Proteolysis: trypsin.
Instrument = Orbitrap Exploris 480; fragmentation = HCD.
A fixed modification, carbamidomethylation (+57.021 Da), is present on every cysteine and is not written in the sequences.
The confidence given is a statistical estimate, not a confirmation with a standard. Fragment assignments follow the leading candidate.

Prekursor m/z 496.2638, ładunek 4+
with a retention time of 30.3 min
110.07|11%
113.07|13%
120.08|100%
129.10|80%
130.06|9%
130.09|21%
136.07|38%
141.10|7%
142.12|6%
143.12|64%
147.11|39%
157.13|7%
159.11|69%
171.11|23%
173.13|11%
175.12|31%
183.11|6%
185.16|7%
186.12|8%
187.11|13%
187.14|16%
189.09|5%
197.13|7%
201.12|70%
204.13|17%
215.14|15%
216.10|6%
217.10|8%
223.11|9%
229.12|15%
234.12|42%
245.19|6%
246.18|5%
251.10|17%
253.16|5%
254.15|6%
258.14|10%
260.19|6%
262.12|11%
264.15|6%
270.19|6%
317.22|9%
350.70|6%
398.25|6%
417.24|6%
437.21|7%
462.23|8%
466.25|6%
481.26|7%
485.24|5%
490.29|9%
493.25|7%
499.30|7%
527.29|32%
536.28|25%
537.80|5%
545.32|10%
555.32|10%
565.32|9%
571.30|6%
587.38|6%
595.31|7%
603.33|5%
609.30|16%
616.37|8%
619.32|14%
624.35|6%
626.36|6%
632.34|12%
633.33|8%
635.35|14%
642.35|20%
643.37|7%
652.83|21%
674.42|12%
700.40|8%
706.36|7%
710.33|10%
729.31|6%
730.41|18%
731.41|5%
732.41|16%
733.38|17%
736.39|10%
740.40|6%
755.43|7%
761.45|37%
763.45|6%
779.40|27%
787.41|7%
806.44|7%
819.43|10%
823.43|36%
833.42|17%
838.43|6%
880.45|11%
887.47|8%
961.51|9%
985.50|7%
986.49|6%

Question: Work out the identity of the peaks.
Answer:
147.11 → y1 +K
204.13 → y2 +G
317.22 → y3 +L
159.11 → y3++
595.31 → y5 +YD
710.33 → y6 +D
838.43 → y7 +K
985.50 → y8 +F
493.25 → y8++
571.30 → y10++ +GV
270.19 → b2 +LR
398.25 → b3 +Q
527.29 → b4 +E
264.15 → b4++
626.36 → b5 +V
740.40 → b6 +N
833.42 → b14++
129.10 → y1-H2O
130.09 → y1-NH3
186.12 → y2-H2O
187.11 → y2-NH3
253.16 → b2-NH3
823.43 → b7-H2O
880.45 → b8-H2O
499.30 → a4
258.14 → TGV internal
120.08 → immonium F
136.07 → immonium Y

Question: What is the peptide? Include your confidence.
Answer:
#1 LRQEVNTGVFKDYDLGK [99%]

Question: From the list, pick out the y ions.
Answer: y1, y2, y3, y5, y6, y7, y8 and y10.

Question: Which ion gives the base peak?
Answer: m/z 120.08 corresponds to immonium F, i.e. the immonium ion of phenylalanine.

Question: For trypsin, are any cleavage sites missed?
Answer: The enzyme failed to cut after R2 and K11, giving a count of 2.